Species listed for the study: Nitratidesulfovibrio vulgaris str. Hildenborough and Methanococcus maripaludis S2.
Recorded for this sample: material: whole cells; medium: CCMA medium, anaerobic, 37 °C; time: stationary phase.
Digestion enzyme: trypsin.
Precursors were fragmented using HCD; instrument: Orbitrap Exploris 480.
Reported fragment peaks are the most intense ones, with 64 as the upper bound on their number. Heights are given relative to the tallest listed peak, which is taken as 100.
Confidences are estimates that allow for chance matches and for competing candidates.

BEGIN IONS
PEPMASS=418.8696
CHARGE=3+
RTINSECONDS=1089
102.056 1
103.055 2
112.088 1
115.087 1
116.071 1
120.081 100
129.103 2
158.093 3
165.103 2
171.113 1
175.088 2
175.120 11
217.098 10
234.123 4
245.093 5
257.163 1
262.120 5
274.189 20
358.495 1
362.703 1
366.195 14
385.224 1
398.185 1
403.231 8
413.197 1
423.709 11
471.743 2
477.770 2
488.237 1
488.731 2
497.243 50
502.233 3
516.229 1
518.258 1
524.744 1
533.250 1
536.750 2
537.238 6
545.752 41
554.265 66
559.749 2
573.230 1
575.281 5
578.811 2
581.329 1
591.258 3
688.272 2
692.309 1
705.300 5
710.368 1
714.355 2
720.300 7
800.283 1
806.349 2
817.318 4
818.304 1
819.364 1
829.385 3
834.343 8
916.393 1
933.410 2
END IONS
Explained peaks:
| m/z | ion |
|---|---|
| 175.120 | y1 +R |
| 274.189 | y2 +V |
| 403.231 | y3 +E |
| 518.258 | y4 +D |
| 575.281 | y5 +G |
| 366.195 | y6²⁺ +R |
| 423.709 | y7²⁺ +D |
| 497.243 | y8²⁺ +F |
| 554.265 | y9²⁺ +N |
| 262.120 | b2 +FN |
| 158.093 | y1-NH3 |
| 257.163 | y2-NH3 |
| 385.224 | y3-H2O |
| 714.355 | y6-NH3 |
| 829.385 | y7-NH3 |
| 488.237 | y8-H2O²⁺ |
| 488.731 | y8-NH3²⁺ |
| 545.752 | y9-NH3²⁺ |
| 245.093 | b2-NH3 |
| 234.123 | a2 |
| 413.197 | prec-NH3³⁺ |
| 533.250 | internal NFDR |
| 102.056 | imm. E |
| 112.088 | imm. R-NH3 |
| 120.081 | imm. F |
Putative peptide: FNFDRGDEVR
P(correct): 99%
Mods: none
Molecular formula: C54H79N17O18
Calculated mass: 1253.5789 Da
Precursor error: +6.4 ppm
Explained intensity: 81%
Backbone bonds with an ion: 9 of 9
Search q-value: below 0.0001
Protein match: Transcription termination/antitermination protein NusG (nusG, Q727D2)
Protein positions: 128-137
Protein's organism: Nitratidesulfovibrio vulgaris
Neutral mass: 1253.587 Da
Stretches of unproven order: none